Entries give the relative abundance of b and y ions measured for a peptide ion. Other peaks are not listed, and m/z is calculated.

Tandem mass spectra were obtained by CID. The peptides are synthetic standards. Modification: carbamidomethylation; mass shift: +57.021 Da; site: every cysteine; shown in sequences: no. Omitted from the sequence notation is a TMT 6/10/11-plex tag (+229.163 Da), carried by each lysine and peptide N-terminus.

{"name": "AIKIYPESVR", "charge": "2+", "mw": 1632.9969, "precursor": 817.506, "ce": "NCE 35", "mzs": [301.207, 361.219, 414.291, 490.262, 524.352, 572.878, 587.315, 610.864, 637.400, 667.406, 680.916, 730.450, 750.378, 771.549, 863.462, 884.633, 1047.697, 1144.749, 1220.720, 1273.792, 1333.804, 1360.824, 1459.892], "intensities": [256, 651, 233, 70, 419, 93, 604, 233, 326, 488, 651, 512, 907, 768, 512, 628, 1000, 70, 442, 837, 442, 116, 535], "annotation": ["b1", "y3", "b2", "y4", "b5++", "b6++", "y5", "y8++", "b7++", "y9++", "b8++", "b9++", "y6", "b3", "y7", "b4", "b5", "b6", "y8", "b7", "y9", "b8", "b9"]}

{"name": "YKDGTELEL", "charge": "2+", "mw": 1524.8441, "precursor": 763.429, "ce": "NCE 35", "mzs": [393.234, 512.297, 567.316, 576.819, 633.361, 661.340, 697.882, 750.491, 865.518, 1023.588, 1133.625, 1152.630, 1265.714], "intensities": [20, 50, 20, 500, 370, 10, 1000, 20, 110, 10, 30, 20, 20], "annotation": ["b1", "b5++", "y8++", "b6++", "b7++", "y6", "b8++", "b2", "b3", "b5", "y8", "b6", "b7"]}

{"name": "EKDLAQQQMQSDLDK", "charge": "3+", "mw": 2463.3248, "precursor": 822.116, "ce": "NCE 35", "mzs": [358.739, 359.213, 376.276, 416.252, 472.794, 491.303, 508.313, 533.276, 572.342, 597.305, 604.387, 636.372, 661.335, 700.401, 716.471, 719.414, 765.921, 806.446, 829.950, 831.498, 873.466, 874.938, 930.980, 934.504, 944.582, 987.522, 1015.619, 1045.035, 1053.567, 1065.545, 1143.677, 1193.603, 1271.736, 1321.662, 1399.795, 1449.720, 1520.758, 1530.835, 1633.842], "intensities": [10, 40, 380, 470, 60, 170, 110, 10, 220, 10, 310, 330, 10, 1000, 50, 210, 360, 380, 140, 120, 160, 20, 300, 190, 60, 100, 110, 520, 70, 230, 140, 80, 70, 30, 30, 10, 10, 20, 70], "annotation": ["b2++", "b1", "y1", "b3++", "b4++", "y2", "b5++", "y7++", "b6++", "y8++", "y3", "b7++", "y9++", "b8++", "b2", "y4", "b9++", "y5", "b10++", "b3", "b11++", "y13++", "b12++", "y6", "b4", "b13++", "b5", "b14++", "y14++", "y7", "b6", "y8", "b7", "y9", "b8", "y10", "y11", "b9", "y12"]}

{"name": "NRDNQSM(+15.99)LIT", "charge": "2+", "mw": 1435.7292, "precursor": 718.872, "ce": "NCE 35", "mzs": [546.259, 602.801, 615.341, 659.343], "intensities": [300, 900, 300, 1000], "annotation": ["b7++", "b8++", "b3", "b9++"]}

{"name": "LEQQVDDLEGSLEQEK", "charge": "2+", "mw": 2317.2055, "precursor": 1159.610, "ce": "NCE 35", "mzs": [343.254, 376.276, 472.297, 505.318, 600.355, 633.377, 688.859, 728.414, 762.419, 827.482, 875.504, 923.965, 942.509, 962.536, 1019.557, 1057.536, 1148.600, 1170.620, 1261.684, 1299.663, 1356.684, 1376.711, 1443.716, 1491.738, 1556.801, 1590.806, 1685.843, 1718.865, 1813.902, 1846.923, 1942.944, 1975.966], "intensities": [40, 130, 210, 60, 160, 210, 10, 260, 100, 210, 100, 30, 770, 90, 670, 1000, 80, 130, 820, 470, 80, 600, 80, 270, 70, 130, 140, 40, 70, 50, 120, 60], "annotation": ["b1", "y1", "b2", "y2", "b3", "y3", "y10++", "b4", "y4", "b5", "y5", "y14++", "b6", "y6", "y7", "b7", "y8", "b8", "y9", "b9", "b10", "y10", "b11", "y11", "b12", "y12", "b13", "y13", "b14", "y14", "b15", "y15"]}